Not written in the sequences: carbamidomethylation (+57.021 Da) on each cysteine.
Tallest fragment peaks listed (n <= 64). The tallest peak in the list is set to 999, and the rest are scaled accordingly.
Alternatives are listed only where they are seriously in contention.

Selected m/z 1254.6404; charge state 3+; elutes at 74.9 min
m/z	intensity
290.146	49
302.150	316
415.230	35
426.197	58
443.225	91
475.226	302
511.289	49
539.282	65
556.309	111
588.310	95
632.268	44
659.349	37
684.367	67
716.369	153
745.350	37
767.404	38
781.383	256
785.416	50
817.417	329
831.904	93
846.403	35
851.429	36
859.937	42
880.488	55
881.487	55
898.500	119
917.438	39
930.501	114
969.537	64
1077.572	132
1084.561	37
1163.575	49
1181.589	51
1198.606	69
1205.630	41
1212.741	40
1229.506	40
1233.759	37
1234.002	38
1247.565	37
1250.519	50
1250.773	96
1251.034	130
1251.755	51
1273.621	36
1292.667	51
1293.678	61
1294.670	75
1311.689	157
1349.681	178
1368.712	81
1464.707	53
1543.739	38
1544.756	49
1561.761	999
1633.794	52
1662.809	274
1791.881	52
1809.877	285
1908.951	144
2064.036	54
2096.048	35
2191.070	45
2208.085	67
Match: ASGNLIQTLADNLGPTTSVVFTPDGSQFITGAIGQDR
Assignment confidence: 0.99
Formula: C163H261N45O57
Calculated monoisotopic mass: 3760.8908 Da
Precursor mass error: +2.3 ppm
Bonds covered: 26 of 36
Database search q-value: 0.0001
Protein: Uncharacterized WD repeat-containing protein sll1491 (sll1491, P74598)
Position in protein: 175-211
Protein's organism: Synechocystis sp.
Annotation:
m/z 290.146: y2
m/z 415.230: a5
m/z 426.197: b5-NH3
m/z 443.225: b5
m/z 475.226: y4
m/z 556.309: b6
m/z 588.310: y5
m/z 632.268: internal PDGSQF
m/z 659.349: y6
m/z 684.367: b7
m/z 716.369: y7
m/z 767.404: b8-H2O
m/z 781.383: y15++
m/z 785.416: b8
m/z 817.417: y8
m/z 831.904: y16++
m/z 880.488: b9-H2O
m/z 881.487: b9-H2O M+1
m/z 898.500: b9
m/z 930.501: y9
m/z 969.537: b10
m/z 1077.572: y10
m/z 1084.561: b11
m/z 1181.589: b12-NH3
m/z 1198.606: b12
m/z 1205.630: y11
m/z 1292.667: y12
m/z 1293.678: b13-H2O
m/z 1294.670: b13-NH3
m/z 1311.689: b13
m/z 1349.681: y13
m/z 1368.712: b14
m/z 1464.707: y14
m/z 1543.739: y15-H2O
m/z 1561.761: y15
m/z 1662.809: y16
m/z 1791.881: y17-H2O
m/z 1809.877: y17
m/z 1908.951: y18

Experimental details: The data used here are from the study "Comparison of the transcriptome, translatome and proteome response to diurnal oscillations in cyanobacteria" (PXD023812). Organism: Synechocystis sp. PCC 6803 substr. GT-I. The sample: strain: PCC 6803 substrain GT-I; material: cells; medium: BG-11; setting: turbidostat photobioreactor, artificial day-night light regime, 7% CO2. enzyme=trypsin. For these measurements the instrument was Q Exactive HF and fragmentation was done by HCD.